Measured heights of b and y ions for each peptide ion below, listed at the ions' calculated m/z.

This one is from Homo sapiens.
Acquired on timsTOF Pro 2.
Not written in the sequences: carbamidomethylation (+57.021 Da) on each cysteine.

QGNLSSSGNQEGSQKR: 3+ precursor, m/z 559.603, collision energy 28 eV
'300.130','33' "b3";
'413.214','35' "b4";
'416.717','46' "y7^2";
'431.272','27' "y3";
'473.739','38' "y8^2";
'502.249','59' "y9^2";
'518.305','31' "y4";
'545.765','61' "y10^2";
'575.326','98' "y5";
'589.281','38' "y11^2";
'632.797','100' "y12^2";
'704.369','52' "y6";
'731.332','29' "b8";
'746.361','59' "y14^2";
'774.872','25' "y15^2";
'832.427','55' "y7";
'845.375','43' "b9";
'946.470','72' "y8";
'1003.492','25' "y9";
'1090.524','25' "y10";
'1177.556','44' "y11";
'1264.588','13' "y12"

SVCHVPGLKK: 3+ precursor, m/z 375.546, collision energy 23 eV
'275.208','48' "y2";
'347.138','17' "b3";
'369.174','36' "b7^2";
'388.292','37' "y3";
'389.750','62' "y7^2";
'445.313','32' "y4";
'469.766','83' "y8^2";
'484.197','50' "b4";
'542.366','100' "y5";
'641.434','25' "y6";
'778.493','43' "y7"

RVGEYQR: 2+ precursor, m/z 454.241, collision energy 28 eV
'313.198','21' "b3";
'442.241','100' "b4";
'466.241','18' "y3";
'595.283','25' "y4";
'605.304','37' "b5";
'652.305','68' "y5";
'733.363','49' "b6";
'751.373','50' "y6"

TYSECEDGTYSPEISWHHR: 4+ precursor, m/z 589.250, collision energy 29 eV
'265.118','15' "b2";
'312.178','9' "y2";
'352.150','22' "b3";
'361.678','17' "y5^2";
'418.220','8' "y6^2";
'449.237','22' "y3";
'481.193','18' "b4";
'482.741','16' "y7^2";
'531.267','100' "y8^2";
'574.783','89' "y9^2";
'635.316','21' "y4";
'641.224','12' "b5";
'656.315','21' "y10^2";
'706.839','11' "y11^2";
'722.348','36' "y5";
'735.350','7' "y12^2";
'770.266','11' "b6";
'792.863','9' "y13^2";
'835.432','19' "y6";
'885.293','8' "b7";
'942.315','7' "b8";
'964.475','8' "y7";
'1061.528','12' "y8";
'1148.560','8' "y9"

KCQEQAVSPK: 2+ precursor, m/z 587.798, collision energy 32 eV
'331.198','89' "y3";
'417.191','56' "b3";
'501.303','72' "y5";
'546.234','55' "b4";
'629.362','44' "y6";
'674.293','100' "b5";
'745.330','56' "b6";
'758.404','38' "y7";
'844.398','34' "b7";
'886.463','51' "y8";
'931.430','81' "b8";
'1046.494','72' "y9"

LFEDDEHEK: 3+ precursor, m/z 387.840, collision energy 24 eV
'261.160','51' "b2";
'413.214','30' "y3";
'451.180','100' "y7^2";
'542.257','98' "y4";
'657.284','52' "y5";
'772.311','60' "y6";
'901.353','49' "y7"

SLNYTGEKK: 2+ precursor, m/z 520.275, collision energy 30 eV
'275.208','57' "y2";
'315.166','100' "b3";
'461.272','56' "y4";
'478.230','68' "b4";
'562.320','77' "y5";
'725.383','35' "y6";
'839.426','71' "y7";
'952.510','64' "y8"

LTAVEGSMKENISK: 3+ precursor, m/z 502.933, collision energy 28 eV
'385.245','21' "b4";
'461.272','43' "y4";
'497.255','100' "y9^2";
'561.777','79' "y10^2";
'590.314','57' "y5";
'611.311','54' "y11^2";
'646.829','98' "y12^2";
'697.353','42' "y13^2";
'718.409','17' "y6";
'789.381','55' "b8";
'849.450','99' "y7";
'936.482','7' "y8";
'993.503','26' "y9";
'1122.546','36' "y10"

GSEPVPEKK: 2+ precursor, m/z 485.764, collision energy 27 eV
'275.208','9' "y2";
'371.156','21' "b4";
'501.303','100' "y4";
'567.277','15' "b6";
'600.372','26' "y5";
'696.320','19' "b7";
'697.424','50' "y6";
'826.467','12' "y7"